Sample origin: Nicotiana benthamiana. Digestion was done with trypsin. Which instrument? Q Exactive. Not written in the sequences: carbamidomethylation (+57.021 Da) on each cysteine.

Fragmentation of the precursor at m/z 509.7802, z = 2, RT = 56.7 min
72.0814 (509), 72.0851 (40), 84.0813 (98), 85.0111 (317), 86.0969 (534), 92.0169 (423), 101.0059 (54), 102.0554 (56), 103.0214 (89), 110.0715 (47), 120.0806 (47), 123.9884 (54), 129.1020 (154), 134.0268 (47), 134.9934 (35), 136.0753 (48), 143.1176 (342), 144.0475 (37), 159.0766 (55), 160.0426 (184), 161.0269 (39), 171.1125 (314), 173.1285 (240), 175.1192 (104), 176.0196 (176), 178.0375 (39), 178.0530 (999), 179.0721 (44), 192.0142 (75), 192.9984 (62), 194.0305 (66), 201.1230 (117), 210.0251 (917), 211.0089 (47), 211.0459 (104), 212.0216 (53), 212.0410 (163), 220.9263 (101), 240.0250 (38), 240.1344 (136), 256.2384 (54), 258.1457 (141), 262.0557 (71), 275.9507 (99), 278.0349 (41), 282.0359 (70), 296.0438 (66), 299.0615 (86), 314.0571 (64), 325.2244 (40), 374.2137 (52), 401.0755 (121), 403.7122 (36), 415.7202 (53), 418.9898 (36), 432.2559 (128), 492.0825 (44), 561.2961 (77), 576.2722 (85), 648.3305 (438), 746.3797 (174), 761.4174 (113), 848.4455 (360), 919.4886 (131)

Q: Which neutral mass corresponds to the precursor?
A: 1017.546 Da, from (m/z − 1.00728) × 2.

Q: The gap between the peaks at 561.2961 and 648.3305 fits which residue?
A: Measured gap 87.0344 versus residue mass 87.0320: a match to serine (S).

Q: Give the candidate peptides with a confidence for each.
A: VASISEGSIR
Confidence: 99%

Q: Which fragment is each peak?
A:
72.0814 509 imm V
72.0851 40 ?
84.0813 98 ?
85.0111 317 ?
86.0969 534 imm L/I
92.0169 423 ?
101.0059 54 ?
102.0554 56 imm E
103.0214 89 ?
110.0715 47 ?
120.0806 47 ?
123.9884 54 ?
129.1020 154 ?
134.0268 47 ?
134.9934 35 ?
136.0753 48 ?
143.1176 342 a2
144.0475 37 ?
159.0766 55 ?
160.0426 184 ?
161.0269 39 ?
171.1125 314 b2
173.1285 240 ?
175.1192 104 y1
176.0196 176 ?
178.0375 39 ?
178.0530 999 ?
179.0721 44 ?
192.0142 75 ?
192.9984 62 ?
194.0305 66 ?
201.1230 117 ?
210.0251 917 ?
211.0089 47 ?
211.0459 104 ?
212.0216 53 ?
212.0410 163 ?
220.9263 101 ?
240.0250 38 ?
240.1344 136 b3-18
256.2384 54 ?
258.1457 141 b3
262.0557 71 ?
275.9507 99 ?
278.0349 41 ?
282.0359 70 ?
296.0438 66 ?
299.0615 86 ?
314.0571 64 ?
325.2244 40 ?
374.2137 52 ?
401.0755 121 ?
403.7122 36 ?
415.7202 53 y8-18^2
418.9898 36 ?
432.2559 128 y4
492.0825 44 ?
561.2961 77 y5
576.2722 85 ?
648.3305 438 y6
746.3797 174 ?
761.4174 113 y7
848.4455 360 y8
919.4886 131 y9

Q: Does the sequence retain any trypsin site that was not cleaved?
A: None.

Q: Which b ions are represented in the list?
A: b2 and b3.